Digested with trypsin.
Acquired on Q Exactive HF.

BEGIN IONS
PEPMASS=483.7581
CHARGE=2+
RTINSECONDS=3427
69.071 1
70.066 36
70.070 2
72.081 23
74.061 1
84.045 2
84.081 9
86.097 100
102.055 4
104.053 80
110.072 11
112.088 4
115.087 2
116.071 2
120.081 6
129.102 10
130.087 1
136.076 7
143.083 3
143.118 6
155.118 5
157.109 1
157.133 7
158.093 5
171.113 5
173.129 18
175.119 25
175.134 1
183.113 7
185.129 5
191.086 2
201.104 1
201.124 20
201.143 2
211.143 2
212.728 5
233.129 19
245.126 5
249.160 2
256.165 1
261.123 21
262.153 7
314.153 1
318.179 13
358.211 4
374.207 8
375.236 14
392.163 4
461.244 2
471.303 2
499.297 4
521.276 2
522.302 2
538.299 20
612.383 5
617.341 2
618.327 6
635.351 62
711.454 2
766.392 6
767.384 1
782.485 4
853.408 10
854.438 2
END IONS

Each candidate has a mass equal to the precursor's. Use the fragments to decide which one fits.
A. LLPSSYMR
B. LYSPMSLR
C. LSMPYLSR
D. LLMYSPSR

C, peptide LSMPYLSR. How many b and y ions does each candidate match? 2 for A, 4 for B, 8 for C and 5 for D.

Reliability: 99%
Peak annotations:
ion	m/z
y1	175.119
y2	262.153
y3	375.236
y4	538.299
y5	635.351
y5++	318.179
y6	766.392
b2	201.124
y1-H2O	157.109
y1-NH3	158.093
y2-NH3	245.126
y3-NH3	358.211
y4-NH3	521.276
y5-H2O	617.341
y5-NH3	618.327
b2-H2O	183.113
b3-H2O	314.153
a2	173.129
internal-PY-CO	233.129
internal-PY	261.123
internal-PYL	374.207
internal-MPY	392.163
immonium P	70.066
immonium L/I	86.097
immonium M	104.053
immonium R-NH3	112.088
immonium Y	136.076